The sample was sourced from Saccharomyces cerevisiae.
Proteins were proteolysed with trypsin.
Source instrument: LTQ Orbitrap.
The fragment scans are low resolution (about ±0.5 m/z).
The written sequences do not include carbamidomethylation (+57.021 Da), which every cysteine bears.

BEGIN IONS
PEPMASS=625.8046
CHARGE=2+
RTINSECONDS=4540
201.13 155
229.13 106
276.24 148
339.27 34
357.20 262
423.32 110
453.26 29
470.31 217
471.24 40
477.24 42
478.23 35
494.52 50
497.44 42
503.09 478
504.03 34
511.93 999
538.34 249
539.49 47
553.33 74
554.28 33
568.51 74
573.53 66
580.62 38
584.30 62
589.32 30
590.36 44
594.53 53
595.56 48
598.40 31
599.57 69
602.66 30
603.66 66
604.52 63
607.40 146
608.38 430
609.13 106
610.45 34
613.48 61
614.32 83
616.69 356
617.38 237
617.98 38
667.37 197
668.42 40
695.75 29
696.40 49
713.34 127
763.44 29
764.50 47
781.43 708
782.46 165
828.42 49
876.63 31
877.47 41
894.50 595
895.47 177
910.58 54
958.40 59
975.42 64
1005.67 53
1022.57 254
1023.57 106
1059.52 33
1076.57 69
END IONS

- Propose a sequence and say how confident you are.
  DIQLNEDFTR (very strong)

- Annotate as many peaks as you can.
  201.13 [a2]; 229.13 [b2]; 276.24 [y2]; 339.27 [b3-H2O]; 357.20 [b3]; 423.32 [y3]; 453.26 [b4-NH3]; 470.31 [b4]; 471.24 [b4 isotope]; 511.93 [y8^2]; 538.34 [y4]; 539.49 [y4 isotope]; 584.30 [b5]; 616.69 [prec-H2O^2]; 667.37 [y5]; 668.42 [y5 isotope]; 696.40 [b6-NH3]; 713.34 [b6]; 763.44 [y6-H2O]; 781.43 [y6]; 782.46 [y6 isotope]; 828.42 [b7]; 877.47 [y7-NH3]; 894.50 [y7]; 895.47 [y7 isotope]; 958.40 [b8-NH3]; 975.42 [b8]; 1022.57 [y8]; 1023.57 [y8 isotope]; 1059.52 [b9-NH3]; 1076.57 [b9]

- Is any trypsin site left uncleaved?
  No missed sites.

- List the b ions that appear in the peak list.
  b2, b3, b4, b5, b6, b7, b8 and b9.

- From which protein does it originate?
  YAP1-binding protein 1 (YBP1, P38315), residues 248 to 257.

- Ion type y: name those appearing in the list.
  y2, y3, y4, y5, y6, y7 and y8.